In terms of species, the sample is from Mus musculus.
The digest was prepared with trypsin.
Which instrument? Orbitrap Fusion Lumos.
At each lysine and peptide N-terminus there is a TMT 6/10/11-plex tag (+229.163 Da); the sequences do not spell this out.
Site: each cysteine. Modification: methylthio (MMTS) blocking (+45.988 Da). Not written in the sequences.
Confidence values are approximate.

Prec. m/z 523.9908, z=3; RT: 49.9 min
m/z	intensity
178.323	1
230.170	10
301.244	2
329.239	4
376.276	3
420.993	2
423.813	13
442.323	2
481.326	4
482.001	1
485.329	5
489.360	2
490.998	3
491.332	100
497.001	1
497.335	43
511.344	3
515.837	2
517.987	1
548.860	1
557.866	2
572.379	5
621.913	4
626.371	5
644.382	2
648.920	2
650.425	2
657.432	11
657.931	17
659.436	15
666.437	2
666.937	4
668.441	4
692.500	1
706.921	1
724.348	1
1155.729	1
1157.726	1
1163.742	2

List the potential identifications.
VLS(ph)DKLK - high

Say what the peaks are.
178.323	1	?
230.170	10	cleaved tag
301.244	2	a1
329.239	4	b1
376.276	3	y1
420.993	2	?
423.813	13	y3 2+
442.323	2	b2
481.326	4	y4 2+
482.001	1	?
485.329	5	?
489.360	2	y2
490.998	3	?
491.332	100	parent-H3PO4 3+
497.001	1	?
497.335	43	?
511.344	3	b3-H3PO4
515.837	2	y5-H3PO4 2+
517.987	1	parent-H2O 3+
548.860	1	b6-H3PO4 2+
557.866	2	?
572.379	5	y6-H3PO4 2+
621.913	4	?
626.371	5	b4-H3PO4
644.382	2	?
648.920	2	?
650.425	2	?
657.432	11	?
657.931	17	?
659.436	15	?
666.437	2	?
666.937	4	?
668.441	4	?
692.500	1	?
706.921	1	?
724.348	1	b4
1155.729	1	?
1157.726	1	?
1163.742	2	?

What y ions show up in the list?
y1, y2, y3 and y4.